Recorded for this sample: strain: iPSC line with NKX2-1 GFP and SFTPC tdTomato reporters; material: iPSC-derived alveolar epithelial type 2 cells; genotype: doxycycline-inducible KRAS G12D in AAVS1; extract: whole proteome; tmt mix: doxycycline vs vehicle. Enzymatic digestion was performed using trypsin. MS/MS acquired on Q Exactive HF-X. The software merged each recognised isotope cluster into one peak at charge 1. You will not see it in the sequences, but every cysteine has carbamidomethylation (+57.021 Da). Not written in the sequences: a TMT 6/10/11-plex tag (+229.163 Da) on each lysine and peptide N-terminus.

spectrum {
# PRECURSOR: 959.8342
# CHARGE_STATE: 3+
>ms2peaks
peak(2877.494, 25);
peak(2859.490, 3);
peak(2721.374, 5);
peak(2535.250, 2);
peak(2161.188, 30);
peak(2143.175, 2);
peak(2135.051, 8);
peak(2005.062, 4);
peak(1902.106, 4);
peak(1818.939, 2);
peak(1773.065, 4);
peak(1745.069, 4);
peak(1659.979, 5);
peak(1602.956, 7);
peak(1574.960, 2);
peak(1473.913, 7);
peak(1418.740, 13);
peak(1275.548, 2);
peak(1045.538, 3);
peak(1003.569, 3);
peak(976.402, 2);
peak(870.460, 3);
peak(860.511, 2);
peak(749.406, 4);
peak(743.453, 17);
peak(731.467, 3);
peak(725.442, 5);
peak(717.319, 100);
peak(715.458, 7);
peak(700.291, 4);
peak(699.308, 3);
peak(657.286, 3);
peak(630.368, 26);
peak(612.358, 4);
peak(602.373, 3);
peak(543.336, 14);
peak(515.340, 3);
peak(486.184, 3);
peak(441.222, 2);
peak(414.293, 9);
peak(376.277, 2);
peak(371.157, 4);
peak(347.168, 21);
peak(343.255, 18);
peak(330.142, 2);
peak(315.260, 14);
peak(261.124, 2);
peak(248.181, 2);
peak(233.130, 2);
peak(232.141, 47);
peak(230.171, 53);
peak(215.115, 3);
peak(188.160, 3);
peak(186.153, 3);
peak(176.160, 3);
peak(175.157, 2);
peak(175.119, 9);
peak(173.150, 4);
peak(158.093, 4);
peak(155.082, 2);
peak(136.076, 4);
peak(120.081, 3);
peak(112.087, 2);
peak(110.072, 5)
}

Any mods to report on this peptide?
Modifications to report: none.

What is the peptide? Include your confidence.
{"IAESIPYLKEGIESGDPGTDDGR": "99%"}

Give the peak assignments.
112.087: imm. R-17
136.076: imm. Y
155.082: int. PG
158.093: y1-17
175.119: y1
215.115: y2-17
230.171: whole tag
232.141: y2
233.130: int. PY-28
261.124: int. PY
315.260: a1
330.142: y3-17
343.255: b1
347.168: y3
371.157: int. DPGT
414.293: b2
486.184: int. PGTDD
515.340: a3
543.336: b3
602.373: a4
612.358: b4-18
630.368: b4
699.308: y7-18
700.291: y7-17
715.458: a5
717.319: y7
725.442: b5-18
731.467: int. PYLK
743.453: b5
860.511: int. PYLKE
976.402: y10
1003.569: b7
1275.548: y13
1473.913: b9
1574.960: a10
1602.956: b10
1659.979: b11
1745.069: a12
1773.065: b12
1902.106: b13
2135.051: y18
2143.175: b16-18
2161.188: b16
2535.250: y22
2877.494: precursor